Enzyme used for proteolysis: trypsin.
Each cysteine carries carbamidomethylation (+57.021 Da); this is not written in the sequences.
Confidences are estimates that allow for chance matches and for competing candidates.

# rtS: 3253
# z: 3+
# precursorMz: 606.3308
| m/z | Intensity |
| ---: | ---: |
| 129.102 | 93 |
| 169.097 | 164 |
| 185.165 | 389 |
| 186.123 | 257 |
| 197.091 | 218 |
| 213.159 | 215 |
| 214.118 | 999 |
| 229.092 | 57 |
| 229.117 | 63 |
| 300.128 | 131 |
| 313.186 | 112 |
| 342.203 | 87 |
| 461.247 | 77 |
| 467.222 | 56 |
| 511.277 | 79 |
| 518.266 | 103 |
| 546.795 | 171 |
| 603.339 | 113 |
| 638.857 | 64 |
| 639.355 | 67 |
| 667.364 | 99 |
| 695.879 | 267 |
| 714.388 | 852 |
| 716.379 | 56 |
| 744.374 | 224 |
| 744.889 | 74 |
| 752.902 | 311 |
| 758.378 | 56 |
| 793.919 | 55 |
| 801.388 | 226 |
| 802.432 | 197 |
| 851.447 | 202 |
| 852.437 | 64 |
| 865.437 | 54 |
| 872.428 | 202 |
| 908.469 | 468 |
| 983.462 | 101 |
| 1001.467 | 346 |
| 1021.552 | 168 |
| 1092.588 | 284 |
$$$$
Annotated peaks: no assignments
Suggested sequence: no reliable match
Observed mass: 1815.971 Da